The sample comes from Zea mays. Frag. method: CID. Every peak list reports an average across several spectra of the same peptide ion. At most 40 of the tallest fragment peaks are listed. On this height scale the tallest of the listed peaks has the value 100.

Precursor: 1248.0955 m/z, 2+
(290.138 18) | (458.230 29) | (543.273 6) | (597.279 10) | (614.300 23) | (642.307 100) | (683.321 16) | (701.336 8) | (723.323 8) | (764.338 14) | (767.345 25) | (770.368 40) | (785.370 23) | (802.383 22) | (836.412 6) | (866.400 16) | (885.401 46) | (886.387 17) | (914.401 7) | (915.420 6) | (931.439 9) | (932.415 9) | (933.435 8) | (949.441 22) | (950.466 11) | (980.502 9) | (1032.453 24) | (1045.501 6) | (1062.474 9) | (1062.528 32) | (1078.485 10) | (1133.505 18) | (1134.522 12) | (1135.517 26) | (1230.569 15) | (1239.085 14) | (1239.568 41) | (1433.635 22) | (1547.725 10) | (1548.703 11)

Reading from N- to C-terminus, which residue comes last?
Arginine, R.

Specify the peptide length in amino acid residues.
It contains 22 residues.

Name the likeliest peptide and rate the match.
QVLSDASTFIWNTFDQPSPADR (0.99)

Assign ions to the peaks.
{"y2": 290.138, "y4": 458.230, "b5": 543.273, "b6-NH3": 597.279, "b6": 614.300, "y6": 642.307, "b7-H2O": 683.321, "b7": 701.336, "y7": 770.368, "b8-NH3": 785.370, "b8": 802.383, "y8": 885.401, "b9-H2O": 931.439, "b9-NH3": 932.415, "b9": 949.441, "y9": 1032.453, "b10-NH3": 1045.501, "b10": 1062.528, "y10": 1133.505, "y20++": 1134.522, "b11-H2O": 1230.569, "precursor-H2O++": 1239.085, "precursor-NH3++": 1239.568, "y12": 1433.635}

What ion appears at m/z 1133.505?
The identity of the m/z 1133.505 peak is y10: the last 10 residues (TFDQPSPADR), charge 1+.

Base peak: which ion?
m/z 642.307 is due to y6, that is, the last 6 residues (PSPADR), charge 1+.

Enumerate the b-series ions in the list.
b5, b6, b7, b8, b9 and b10.

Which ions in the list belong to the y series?
y2, y4, y6, y7, y8, y9, y10, y12 and y20.